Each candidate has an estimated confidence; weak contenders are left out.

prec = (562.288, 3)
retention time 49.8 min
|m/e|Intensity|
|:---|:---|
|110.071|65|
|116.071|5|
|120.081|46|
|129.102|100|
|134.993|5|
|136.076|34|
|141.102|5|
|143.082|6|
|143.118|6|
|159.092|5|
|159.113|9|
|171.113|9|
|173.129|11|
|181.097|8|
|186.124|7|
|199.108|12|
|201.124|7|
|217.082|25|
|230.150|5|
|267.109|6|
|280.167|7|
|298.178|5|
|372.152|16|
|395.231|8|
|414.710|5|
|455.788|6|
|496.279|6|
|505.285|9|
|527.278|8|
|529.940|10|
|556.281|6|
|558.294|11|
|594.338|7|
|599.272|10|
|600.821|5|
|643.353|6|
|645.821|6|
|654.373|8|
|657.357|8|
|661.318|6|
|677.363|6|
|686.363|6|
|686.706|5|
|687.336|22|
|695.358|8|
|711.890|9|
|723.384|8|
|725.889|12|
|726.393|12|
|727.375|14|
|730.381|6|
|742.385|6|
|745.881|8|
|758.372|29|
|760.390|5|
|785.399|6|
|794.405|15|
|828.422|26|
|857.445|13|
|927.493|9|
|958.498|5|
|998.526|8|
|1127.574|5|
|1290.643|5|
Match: PPTVYEAVTKNIHES - 0.99
Matched intensity: 64% | Bond coverage: 13 of 14 | Protein: Glucose-6-phosphate 1-dehydrogenase (G6PD, P11413) | Position in protein: 143-157 | Taxon: Homo sapiens | Neutral mass: 1683.842 Da
Peaks accounted for:
110.07  imm(H)
136.08  imm(Y)
143.12  int(AV-CO)
171.11  int(AV)
173.13  int(TV-CO)
181.10  int(PT-H2O)
199.11  int(PT)
201.12  int(TV)
217.08  y2-H2O
230.15  int(TK)
267.11  int(HE)
280.17  int(PTV-H2O)
298.18  int(PTV)
372.15  y3
395.23  b4
414.71  y7^2
529.94  y14^3
556.28  prec-H2O^3
558.29  b5
599.27  y5
600.82  b11^2
645.82  y11^2
657.36  b12^2
661.32  int(PTVYEA)
687.34  b6
695.36  y12^2
725.89  b13^2
726.39  b13^2 13C
727.38  y6
730.38  a7
745.88  y13^2
758.37  b7
785.40  y14-H2O^2
794.41  y14^2
828.42  y7
857.45  b8
927.49  y8
958.50  b9
998.53  y9
1127.57  y10
1290.64  y11

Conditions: The study covers Escherichia coli and Homo sapiens. Peptides analyzed as is, no protease digest. Instrument = Orbitrap Exploris 480; fragmentation = HCD.